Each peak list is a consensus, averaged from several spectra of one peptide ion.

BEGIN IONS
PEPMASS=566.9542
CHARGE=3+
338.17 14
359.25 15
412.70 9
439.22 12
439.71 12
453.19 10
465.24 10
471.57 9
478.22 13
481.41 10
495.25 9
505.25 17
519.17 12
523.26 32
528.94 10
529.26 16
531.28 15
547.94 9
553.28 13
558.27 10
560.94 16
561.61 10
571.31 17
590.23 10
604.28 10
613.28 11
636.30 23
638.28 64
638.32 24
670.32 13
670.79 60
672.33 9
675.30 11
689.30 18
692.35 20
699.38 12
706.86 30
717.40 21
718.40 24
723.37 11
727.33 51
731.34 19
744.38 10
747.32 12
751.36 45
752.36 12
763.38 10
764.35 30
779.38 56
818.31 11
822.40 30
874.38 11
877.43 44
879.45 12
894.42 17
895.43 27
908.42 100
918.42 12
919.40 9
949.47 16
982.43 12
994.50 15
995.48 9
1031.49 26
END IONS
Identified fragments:
- y3, 359.25
- y6, 717.40
- y7, 877.43
- y7++, 439.22
- y9++, 531.28
- y11++, 638.32
- y12++, 706.86
- y14+++, 528.94
- y15+++, 547.94
- b6, 523.26
- b7, 638.28
- b8, 751.36
- b9, 822.40
- b10, 982.43
- b12++, 613.28
- b13++, 670.79
- b14++, 727.33
- b6-H2O, 505.25
- a6, 495.25
- a8, 723.37
- parent-H2O+++, 560.94
- internal THV, 338.17
- internal HVDI, 465.24
- internal C[Carbamidomethyl]DKD, 519.17
- y7++ iso1, 439.71
- b8 iso1, 752.36
Peptide: GGATHVDIAC[Carbamidomethyl]DKDLVK, 99%
Formula: C71H119N21O25S; Cleavages seen: 12 of 15

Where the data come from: The sample is from Zea mays. Precursors were fragmented using CID.